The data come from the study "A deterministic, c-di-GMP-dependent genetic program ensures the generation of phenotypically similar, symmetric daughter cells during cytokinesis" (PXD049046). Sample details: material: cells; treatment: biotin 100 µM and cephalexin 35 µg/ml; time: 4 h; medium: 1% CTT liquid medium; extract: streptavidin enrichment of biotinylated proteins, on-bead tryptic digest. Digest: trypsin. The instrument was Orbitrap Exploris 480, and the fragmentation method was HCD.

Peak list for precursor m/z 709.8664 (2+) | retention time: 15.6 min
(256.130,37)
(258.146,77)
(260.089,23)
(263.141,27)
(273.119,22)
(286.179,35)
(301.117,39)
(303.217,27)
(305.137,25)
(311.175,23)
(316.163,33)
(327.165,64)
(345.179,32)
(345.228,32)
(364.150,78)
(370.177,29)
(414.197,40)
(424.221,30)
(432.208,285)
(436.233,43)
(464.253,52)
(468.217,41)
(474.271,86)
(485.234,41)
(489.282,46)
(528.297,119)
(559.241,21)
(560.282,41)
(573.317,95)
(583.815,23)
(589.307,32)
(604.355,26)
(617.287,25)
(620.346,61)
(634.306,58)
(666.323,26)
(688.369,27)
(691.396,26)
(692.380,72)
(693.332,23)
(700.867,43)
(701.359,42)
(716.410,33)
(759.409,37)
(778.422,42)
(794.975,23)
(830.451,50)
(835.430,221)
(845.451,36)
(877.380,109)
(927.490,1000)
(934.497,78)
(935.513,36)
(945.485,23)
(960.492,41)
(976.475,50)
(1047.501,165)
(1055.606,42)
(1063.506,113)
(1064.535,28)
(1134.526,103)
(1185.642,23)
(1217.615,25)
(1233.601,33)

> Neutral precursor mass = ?
1417.718 Da, from (m/z − 1.00728) × 2.

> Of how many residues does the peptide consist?
The peptide has 13 residues.

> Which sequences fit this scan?
* SFEKPAAVDEGLR | 0.99

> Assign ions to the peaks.
345.23 y3, 474.27 y4, 688.37 y6, 759.41 y7, 927.49 y9, 464.25 y9^2+, 1055.61 y10, 528.30 y10^2+, 364.15 b3, 589.31 b5, 830.45 b8, 945.49 b9, 583.82 y11-18^2+, 700.87 precursor-18^2+, 701.36 precursor-17^2+

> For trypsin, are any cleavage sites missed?
No missed cleavages.

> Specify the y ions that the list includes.
y3, y4, y6, y7, y9 and y10.